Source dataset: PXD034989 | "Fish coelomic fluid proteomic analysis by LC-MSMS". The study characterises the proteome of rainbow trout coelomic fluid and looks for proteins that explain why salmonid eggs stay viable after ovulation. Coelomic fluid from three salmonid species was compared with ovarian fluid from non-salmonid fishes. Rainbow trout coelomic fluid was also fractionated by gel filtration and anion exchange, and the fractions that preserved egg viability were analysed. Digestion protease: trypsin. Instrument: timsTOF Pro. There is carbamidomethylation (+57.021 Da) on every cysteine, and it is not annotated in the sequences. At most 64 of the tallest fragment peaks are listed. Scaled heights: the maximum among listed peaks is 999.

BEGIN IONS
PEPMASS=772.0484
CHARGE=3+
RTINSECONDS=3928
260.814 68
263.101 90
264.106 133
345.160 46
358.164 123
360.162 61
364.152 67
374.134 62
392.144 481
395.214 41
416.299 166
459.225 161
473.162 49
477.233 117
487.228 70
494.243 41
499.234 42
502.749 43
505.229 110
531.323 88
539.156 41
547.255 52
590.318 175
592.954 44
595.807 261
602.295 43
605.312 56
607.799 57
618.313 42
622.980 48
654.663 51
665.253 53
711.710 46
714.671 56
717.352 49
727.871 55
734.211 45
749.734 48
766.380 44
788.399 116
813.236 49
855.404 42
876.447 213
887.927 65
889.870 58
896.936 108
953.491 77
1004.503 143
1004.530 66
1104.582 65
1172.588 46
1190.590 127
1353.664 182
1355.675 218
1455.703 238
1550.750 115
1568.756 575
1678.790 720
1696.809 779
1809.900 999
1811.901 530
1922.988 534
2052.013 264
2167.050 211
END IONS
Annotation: y15 (1809.900), y14 (1696.809), y14-H2O (1678.790), y13 (1568.756), y16 (1922.988), b3 (392.144), y17 (2052.013), y10^2 (595.807), y7 (876.447), y18 (2167.050), y11 (1353.664), a5 (590.318), y3 (416.299), y8 (1004.503), y10 (1190.590), a4 (477.233), y13-H2O (1550.750), b4 (505.229), y15-NH3^2 (896.936), b2 (263.101), y4 (531.323), y16-NH3^2 (953.491), b4-H2O (487.228), a3 (364.152), b3-H2O (374.134), y12^2 (727.871), y10-H2O (1172.588), p-NH3^3 (766.380), y8^2 (502.749), b5 (618.313), y6^2 (395.214), y8-NH3^2 (494.243)
Proposed peptides:
1. FDELLQNTYSVQSEEDKLR (very strong, 99%)
PTMs: none | Error: +4.7 ppm | Intensity explained: 71% | Protein: SE-cephalotoxin-like (LOC116055156, A0A8C9YIH3) | Protein positions: 170-188 | Neutral mass: 2313.123 Da